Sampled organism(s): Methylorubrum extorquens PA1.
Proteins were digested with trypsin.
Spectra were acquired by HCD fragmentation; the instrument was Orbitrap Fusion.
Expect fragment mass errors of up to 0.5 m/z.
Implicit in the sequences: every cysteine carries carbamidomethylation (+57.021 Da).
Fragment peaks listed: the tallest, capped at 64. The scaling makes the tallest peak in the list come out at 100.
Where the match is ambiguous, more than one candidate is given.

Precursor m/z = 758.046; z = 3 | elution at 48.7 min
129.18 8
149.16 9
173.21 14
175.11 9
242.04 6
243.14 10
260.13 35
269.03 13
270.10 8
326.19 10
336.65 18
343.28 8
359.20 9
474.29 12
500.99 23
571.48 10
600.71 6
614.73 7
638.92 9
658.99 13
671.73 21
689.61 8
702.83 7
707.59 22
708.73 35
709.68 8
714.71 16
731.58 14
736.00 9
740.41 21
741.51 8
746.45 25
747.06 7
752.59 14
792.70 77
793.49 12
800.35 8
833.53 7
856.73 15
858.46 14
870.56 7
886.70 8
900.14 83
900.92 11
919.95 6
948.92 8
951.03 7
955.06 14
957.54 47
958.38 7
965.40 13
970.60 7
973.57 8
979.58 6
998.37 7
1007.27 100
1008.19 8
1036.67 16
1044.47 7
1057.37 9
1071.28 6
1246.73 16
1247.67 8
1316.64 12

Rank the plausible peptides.
MQVDSKPEELDNVDREIVR, high, 99%

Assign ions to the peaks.
| m/z | ion |
|---|---|
| 175.11 | y1 +R |
| 886.70 | y7 |
| 500.99 | y8^2 +N |
| 614.73 | y10^2 +LD |
| 792.70 | y13^2 +PEE |
| 856.73 | y14^2 +K |
| 571.48 | y14^3 |
| 900.14 | y15^2 +S |
| 600.71 | y15^3 |
| 957.54 | y16^2 +D |
| 638.92 | y16^3 |
| 1007.27 | y17^2 +V |
| 1071.28 | y18^2 +Q |
| 714.71 | y18^3 |
| 260.13 | b2 +MQ |
| 359.20 | b3 +V |
| 474.29 | b4 +D |
| 1044.47 | b9 |
| 242.04 | b2-H2O |
| 243.14 | b2-NH3 |

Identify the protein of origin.
Chaperone protein ClpB (clpB, B7L2I0), residues 404 to 422.

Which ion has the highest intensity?
The ion y17^2 gives the peak at m/z 1007.27; it corresponds to the last 17 residues (VDSKPEELDNVDREIVR), charge 2+.

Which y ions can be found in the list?
y1, y7, y8, y10, y13, y14, y15, y16, y17 and y18.

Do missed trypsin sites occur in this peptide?
missed=1; after R15.